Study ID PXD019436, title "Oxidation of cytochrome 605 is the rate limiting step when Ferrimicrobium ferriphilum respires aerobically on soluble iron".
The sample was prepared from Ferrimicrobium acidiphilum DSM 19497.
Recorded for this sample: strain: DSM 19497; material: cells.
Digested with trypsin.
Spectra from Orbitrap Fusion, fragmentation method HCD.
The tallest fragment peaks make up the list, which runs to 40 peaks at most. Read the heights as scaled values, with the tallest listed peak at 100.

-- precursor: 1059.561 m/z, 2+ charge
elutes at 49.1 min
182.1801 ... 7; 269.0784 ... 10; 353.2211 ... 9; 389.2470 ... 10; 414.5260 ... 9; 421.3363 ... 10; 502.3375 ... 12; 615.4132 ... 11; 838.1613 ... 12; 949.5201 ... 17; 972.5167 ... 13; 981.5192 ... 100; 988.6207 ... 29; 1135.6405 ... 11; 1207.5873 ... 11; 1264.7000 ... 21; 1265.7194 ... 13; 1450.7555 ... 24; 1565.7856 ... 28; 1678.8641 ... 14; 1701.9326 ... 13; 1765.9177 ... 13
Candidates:
#1 GVPVSLDGEEM[Oxidation]PLYLLITR | 99%
Modified residues: oxidation on M11
Molecular formula: C95H156N22O30S
Monoisotopic mass: 2117.1078 Da
Bond coverage: 11 of 18
Protein match: Argininosuccinate synthase (argG, A0A0D8FSV4)
Location: 221-239
Organism: Ferrimicrobium acidiphilum
Order not shown by the fragments: G1-V2, P3-V4, G8-E9, P12-Y14, I17-R19
What each peak is: y17++ 981.5192, y8 988.6207, y13 1565.7856, y12 1450.7555, y10 1264.7000, y17-CH4SO++ 949.5201, y14 1678.8641, y17-H2O++ 972.5167, y15 1765.9177, y4 502.3375, y9 1135.6405, y5 615.4132, y3 389.2470, b4 353.2211